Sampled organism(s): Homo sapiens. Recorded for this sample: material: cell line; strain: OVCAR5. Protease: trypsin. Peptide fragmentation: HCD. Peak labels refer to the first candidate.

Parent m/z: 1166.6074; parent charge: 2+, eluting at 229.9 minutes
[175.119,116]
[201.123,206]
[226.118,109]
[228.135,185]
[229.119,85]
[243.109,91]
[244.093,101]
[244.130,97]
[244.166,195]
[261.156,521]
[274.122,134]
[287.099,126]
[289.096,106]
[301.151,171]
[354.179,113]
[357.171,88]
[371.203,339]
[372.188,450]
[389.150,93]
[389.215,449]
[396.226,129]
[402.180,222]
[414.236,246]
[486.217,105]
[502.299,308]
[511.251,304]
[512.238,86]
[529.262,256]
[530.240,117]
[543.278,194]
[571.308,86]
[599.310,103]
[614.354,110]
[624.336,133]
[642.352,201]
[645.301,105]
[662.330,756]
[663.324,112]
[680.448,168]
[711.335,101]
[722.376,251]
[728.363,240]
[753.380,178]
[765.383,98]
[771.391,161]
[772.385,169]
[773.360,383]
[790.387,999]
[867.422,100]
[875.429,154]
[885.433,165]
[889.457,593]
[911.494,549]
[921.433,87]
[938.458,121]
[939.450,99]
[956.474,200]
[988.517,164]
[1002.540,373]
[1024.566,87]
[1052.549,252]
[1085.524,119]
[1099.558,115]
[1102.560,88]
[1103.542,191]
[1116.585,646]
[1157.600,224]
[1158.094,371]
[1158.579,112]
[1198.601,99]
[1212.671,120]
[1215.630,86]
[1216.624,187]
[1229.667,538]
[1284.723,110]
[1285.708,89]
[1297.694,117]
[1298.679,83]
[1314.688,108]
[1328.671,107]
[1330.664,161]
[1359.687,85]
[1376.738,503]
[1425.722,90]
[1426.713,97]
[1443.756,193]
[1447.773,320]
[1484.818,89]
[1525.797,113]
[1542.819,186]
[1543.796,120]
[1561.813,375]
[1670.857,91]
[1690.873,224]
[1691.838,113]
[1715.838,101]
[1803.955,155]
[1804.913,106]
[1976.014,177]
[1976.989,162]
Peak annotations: 261.156 y2 +NK | 389.215 y3 +Q | 502.299 y4 +I | 662.330 y5 +C(+57.02) | 790.387 y6 +Q | 889.457 y7 +V | 1002.540 y8 +L | 1116.585 y9 +N | 1229.667 y10 +L | 1376.738 y11 +F | 1447.773 y12 +A | 1561.813 y13 +N | 1690.873 y14 +E | 1803.955 y15 +L | 1976.014 y17 +GD | 1052.549 y18^2 +K | 229.119 b2 +EV | 414.236 b4 +KG | 529.262 b5 +D | 642.352 b6 +L | 771.391 b7 +E | 885.433 b8 +N | 956.474 b9 +A | 1103.542 b10 +F | 1216.624 b11 +L | 1330.664 b12 +N | 1443.756 b13 +L | 722.376 b13^2 | 1542.819 b14 +V | 244.130 y2-17 | 371.203 y3-18 | 372.188 y3-17 | 645.301 y5-17 | 773.360 y6-17 | 1099.558 y9-17 | 396.226 b4-18 | 511.251 b5-18 | 512.238 b5-17 | 624.336 b6-18 | 753.380 b7-18 | 867.422 b8-18 | 938.458 b9-18 | 939.450 b9-17 | 1085.524 b10-18 | 1198.601 b11-18 | 1426.713 b13-17 | 1525.797 b14-17 | 201.123 a2 | 614.354 a6 | 1157.600 precursor-18^2 | 1158.094 precursor-17^2 | 228.135 int(LN) | 243.109 int(QN) | 244.093 int(EN) | 274.122 int(C(+57.02)I) | 289.096 int(QC(+57.02)) | 301.151 int(KGD) | 402.180 int(QC(+57.02)I) | 530.240 int(QC(+57.02)IQ)
Best candidate: EVKGDLENAFLNLVQC(+57.02)IQNK
Estimated probability: 99%
Modifications: carbamidomethylation on C16; Elemental formula: C101H166N28O33S; Calculated monoisotopic mass: 2331.1893 Da; Precursor error: +4.7 ppm; Bonds covered: 17 of 19; Measured neutral mass: 2331.200 Da